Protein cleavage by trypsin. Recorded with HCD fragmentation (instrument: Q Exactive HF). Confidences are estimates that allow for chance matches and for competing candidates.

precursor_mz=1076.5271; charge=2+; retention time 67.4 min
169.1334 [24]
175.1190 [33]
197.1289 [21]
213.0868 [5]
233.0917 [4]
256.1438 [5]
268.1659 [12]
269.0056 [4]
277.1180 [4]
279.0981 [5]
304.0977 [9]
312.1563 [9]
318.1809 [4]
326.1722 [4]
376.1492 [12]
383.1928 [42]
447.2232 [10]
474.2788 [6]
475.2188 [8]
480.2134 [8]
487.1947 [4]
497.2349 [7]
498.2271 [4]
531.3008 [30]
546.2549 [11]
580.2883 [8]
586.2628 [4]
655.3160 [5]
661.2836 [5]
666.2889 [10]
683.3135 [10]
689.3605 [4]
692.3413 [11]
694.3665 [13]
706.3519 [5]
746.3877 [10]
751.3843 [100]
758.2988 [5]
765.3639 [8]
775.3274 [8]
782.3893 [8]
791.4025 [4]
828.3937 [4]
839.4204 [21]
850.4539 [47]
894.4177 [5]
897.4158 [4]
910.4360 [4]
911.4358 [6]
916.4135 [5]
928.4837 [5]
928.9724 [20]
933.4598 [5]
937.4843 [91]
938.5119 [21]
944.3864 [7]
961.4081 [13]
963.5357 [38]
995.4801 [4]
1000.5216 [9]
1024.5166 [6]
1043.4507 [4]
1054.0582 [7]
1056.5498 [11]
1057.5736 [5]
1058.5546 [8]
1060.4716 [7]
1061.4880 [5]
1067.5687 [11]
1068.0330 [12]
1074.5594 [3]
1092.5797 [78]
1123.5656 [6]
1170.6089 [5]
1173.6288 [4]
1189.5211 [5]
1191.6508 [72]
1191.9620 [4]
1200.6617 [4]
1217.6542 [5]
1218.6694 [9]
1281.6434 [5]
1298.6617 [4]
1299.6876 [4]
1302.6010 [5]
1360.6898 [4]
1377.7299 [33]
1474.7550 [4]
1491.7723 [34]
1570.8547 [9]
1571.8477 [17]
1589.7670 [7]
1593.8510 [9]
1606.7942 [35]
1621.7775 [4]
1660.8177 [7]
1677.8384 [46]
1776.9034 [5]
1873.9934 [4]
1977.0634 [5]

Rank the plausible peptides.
{"YDPVADNWVELVGYGGNKR": "99%"}

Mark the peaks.
175.12 [y1 +R], 474.28 [y4 +GNK], 531.30 [y5 +G], 694.37 [y6 +Y], 751.38 [y7 +G], 850.45 [y8 +V], 963.54 [y9 +L], 1092.58 [y10 +E], 1191.65 [y11 +V], 1377.73 [y12 +W], 1491.77 [y13 +N], 746.39 [y13 2+], 1606.79 [y14 +D], 1677.84 [y15 +A], 839.42 [y15 2+], 1776.90 [y16 +V], 937.48 [y17 2+ +P], 279.10 [b2 +YD], 376.15 [b3 +P], 475.22 [b4 +V], 546.25 [b5 +A], 661.28 [b6 +D], 775.33 [b7 +N], 961.41 [b8 +W], 1060.47 [b9 +V], 1189.52 [b10 +E], 1302.60 [b11 +L], 1173.63 [y11-H2O], 1360.69 [y12-NH3], 1474.76 [y13-NH3], 1589.77 [y14-NH3], 1660.82 [y15-NH3], 928.48 [y17-H2O 2+], 928.97 [y17-NH3 2+], 758.30 [b7-NH3], 944.39 [b8-NH3], 1043.45 [b9-NH3], 447.22 [a4], 169.13 [int PV-CO], 197.13 [int PV], 213.09 [int DP], 268.17 [int PVA], 312.16 [int DPV], 383.19 [int DPVA], 487.19 [int ADNW], 497.23 [int PVADN], 683.31 [int PVADNW]

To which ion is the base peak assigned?
Ion y7 is the peak at m/z 751.3843: the last 7 residues (GYGGNKR), charge 1+.

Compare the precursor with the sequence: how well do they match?
Theory gives m/z 1076.5265; the error is then +0.5 ppm.

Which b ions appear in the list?
b2, b3, b4, b5, b6, b7, b8, b9, b10 and b11.